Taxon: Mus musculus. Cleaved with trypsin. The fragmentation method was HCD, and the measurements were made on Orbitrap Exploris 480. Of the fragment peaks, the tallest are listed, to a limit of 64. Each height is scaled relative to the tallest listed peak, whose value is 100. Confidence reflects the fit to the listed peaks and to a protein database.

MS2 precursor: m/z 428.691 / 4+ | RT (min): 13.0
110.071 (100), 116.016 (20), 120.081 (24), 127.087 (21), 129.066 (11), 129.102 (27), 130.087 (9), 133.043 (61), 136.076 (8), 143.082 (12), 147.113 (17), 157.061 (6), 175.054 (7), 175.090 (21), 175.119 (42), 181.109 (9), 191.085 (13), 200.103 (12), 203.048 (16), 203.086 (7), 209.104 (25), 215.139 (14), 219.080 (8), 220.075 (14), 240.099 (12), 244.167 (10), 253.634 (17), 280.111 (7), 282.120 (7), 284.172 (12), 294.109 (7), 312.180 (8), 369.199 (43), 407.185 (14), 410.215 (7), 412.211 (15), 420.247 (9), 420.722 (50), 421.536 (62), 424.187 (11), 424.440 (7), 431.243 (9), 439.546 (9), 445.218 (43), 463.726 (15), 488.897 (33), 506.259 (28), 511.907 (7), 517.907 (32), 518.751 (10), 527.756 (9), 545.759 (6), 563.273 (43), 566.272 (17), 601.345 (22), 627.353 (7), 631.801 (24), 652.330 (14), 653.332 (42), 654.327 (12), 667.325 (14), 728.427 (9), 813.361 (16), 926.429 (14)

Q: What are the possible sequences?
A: C[+57.0215]SMAHAQLC[+57.0215]FHGHR
Probability correct: 99%

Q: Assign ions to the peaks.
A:
m/z 110.071: H immonium
m/z 120.081: F immonium
m/z 133.043: a1+
m/z 175.090: internal-MA-CO
m/z 175.119: y1+
m/z 181.109: internal-AH-CO
m/z 191.085: internal-SM-CO
m/z 200.103: internal-AQ
m/z 203.086: internal-MA
m/z 209.104: internal-AH
m/z 219.080: internal-SM
m/z 220.075: a2+
m/z 253.634: y4++
m/z 294.109: b5++
m/z 312.180: y2+
m/z 369.199: y3+
m/z 407.185: y6++
m/z 421.536: y10+++
m/z 424.187: parent-H2O++++
m/z 424.440: parent-NH3++++
m/z 445.218: y11+++
m/z 463.726: y7++
m/z 488.897: y12+++
m/z 506.259: y4+
m/z 517.907: y13+++
m/z 527.756: y8++
m/z 563.273: y9++
m/z 631.801: y10++
m/z 653.332: y5+
m/z 667.325: y11++
m/z 813.361: y6+
m/z 926.429: y7+

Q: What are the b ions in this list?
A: b5.

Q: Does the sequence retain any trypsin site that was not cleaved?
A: None present.